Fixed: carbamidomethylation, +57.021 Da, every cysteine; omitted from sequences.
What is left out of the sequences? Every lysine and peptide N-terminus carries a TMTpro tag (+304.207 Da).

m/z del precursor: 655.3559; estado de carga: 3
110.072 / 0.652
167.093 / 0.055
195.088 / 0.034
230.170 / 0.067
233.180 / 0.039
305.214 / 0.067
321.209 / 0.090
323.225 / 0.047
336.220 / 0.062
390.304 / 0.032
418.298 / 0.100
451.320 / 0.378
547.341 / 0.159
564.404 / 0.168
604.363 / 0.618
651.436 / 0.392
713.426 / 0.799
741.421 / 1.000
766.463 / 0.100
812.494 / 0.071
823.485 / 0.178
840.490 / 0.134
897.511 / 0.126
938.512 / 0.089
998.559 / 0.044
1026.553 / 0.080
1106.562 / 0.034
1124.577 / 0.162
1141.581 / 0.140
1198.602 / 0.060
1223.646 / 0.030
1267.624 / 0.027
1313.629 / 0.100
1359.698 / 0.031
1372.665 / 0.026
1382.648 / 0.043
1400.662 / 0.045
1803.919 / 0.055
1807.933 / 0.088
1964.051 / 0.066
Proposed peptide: LEGHVGEDGN[Deamidated]SIK, near certain
Mods: deamidation on N10; Elemental formula: C72[13C]14H140N18[15N]4O29; Intensity explained: 92%; From protein: Neural cell adhesion molecule 1 (NCAM1, A0A9F5MQT0); Protein's organism: Python bivittatus; Measured neutral mass: 1963.046 Da; Order not shown by the fragments: none
Fragment matches:
110.072 / 0.652 (H immonium)
167.093 / 0.055 (int GH-CO)
195.088 / 0.034 (int GH)
230.170 / 0.067 (n/a)
233.180 / 0.039 (n/a)
305.214 / 0.067 (whole tag)
321.209 / 0.090 (n/a)
323.225 / 0.047 (n/a)
336.220 / 0.062 (n/a)
390.304 / 0.032 (a1)
418.298 / 0.100 (b1)
451.320 / 0.378 (y1)
547.341 / 0.159 (b2)
564.404 / 0.168 (y2)
604.363 / 0.618 (b3)
651.436 / 0.392 (y3)
713.426 / 0.799 (a4)
741.421 / 1.000 (b4)
766.463 / 0.100 (y4)
812.494 / 0.071 (a5)
823.485 / 0.178 (y5)
840.490 / 0.134 (b5)
897.511 / 0.126 (b6)
938.512 / 0.089 (y6)
998.559 / 0.044 (a7)
1026.553 / 0.080 (b7)
1106.562 / 0.034 (y8-H2O)
1124.577 / 0.162 (y8)
1141.581 / 0.140 (b8)
1198.602 / 0.060 (b9)
1223.646 / 0.030 (y9)
1267.624 / 0.027 (n/a)
1313.629 / 0.100 (b10)
1359.698 / 0.031 (n/a)
1372.665 / 0.026 (a11)
1382.648 / 0.043 (b11-H2O)
1400.662 / 0.045 (b11)
1803.919 / 0.055 (n/a)
1807.933 / 0.088 (n/a)
1964.051 / 0.066 (p)

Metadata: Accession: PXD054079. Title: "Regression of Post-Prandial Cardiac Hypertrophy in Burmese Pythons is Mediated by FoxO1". Sample organism: Python bivittatus. The sample: material: heart ventricle tissue; mixed: pooled feeding timepoints (TMT multiplex). Cleavage enzyme: trypsin. These spectra were measured on Q Exactive HF-X. These are deconvoluted peaks, so an ion of higher charge, the precursor included, can appear at its 1+ m/z.